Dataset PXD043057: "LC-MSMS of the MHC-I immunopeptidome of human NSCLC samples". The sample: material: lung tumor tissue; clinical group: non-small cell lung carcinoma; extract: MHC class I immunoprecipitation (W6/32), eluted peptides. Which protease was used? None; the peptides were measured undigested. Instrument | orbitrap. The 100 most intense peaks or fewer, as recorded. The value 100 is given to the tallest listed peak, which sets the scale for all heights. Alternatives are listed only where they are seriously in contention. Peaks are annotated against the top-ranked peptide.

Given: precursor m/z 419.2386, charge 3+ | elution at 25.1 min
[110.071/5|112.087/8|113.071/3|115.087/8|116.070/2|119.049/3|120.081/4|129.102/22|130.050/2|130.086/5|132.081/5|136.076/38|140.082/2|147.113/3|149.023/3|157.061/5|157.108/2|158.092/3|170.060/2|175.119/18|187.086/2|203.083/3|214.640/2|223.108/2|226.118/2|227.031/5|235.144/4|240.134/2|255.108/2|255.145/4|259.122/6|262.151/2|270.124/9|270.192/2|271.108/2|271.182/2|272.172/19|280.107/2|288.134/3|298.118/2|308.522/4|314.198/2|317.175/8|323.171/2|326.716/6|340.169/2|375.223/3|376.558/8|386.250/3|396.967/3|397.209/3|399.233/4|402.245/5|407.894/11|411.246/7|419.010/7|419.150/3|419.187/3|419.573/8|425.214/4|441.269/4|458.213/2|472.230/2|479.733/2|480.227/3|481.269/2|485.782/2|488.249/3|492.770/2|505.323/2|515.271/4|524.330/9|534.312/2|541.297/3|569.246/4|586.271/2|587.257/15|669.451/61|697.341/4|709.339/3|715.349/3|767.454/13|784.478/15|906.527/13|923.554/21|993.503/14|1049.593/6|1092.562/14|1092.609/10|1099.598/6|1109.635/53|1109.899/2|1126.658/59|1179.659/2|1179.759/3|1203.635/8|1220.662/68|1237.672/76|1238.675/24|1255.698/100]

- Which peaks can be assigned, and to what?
  y1 175.119; y2 272.172; y3^2 214.640; y4^2 271.182; y5 669.451; y6 784.478; y7^3 314.198; y8 1126.658; b3 472.230; b4 587.257; b5 715.349; b7^2 492.770; b8^2 541.297; y1-H2O 157.108; y1-NH3 158.092; y2-NH3 255.145; y3-NH3 411.246; y4-NH3 524.330; y5-NH3^2 326.716; y6-NH3 767.454; y7-NH3 923.554; y8-NH3 1109.635; b2-H2O 298.118; b4-H2O 569.246; b5-H2O 697.341; a2 288.134; p 1255.698; internal-WRD 458.213; Imm-R-NH3 112.087

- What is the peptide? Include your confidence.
  EWRDKLRPR (confidence 99%)
Likely interfering peptide: YVQRFHYSR/3 at m/z 419.22, with y2 262.151; y3 425.214; y5 709.339; y7 993.503; y8 1092.562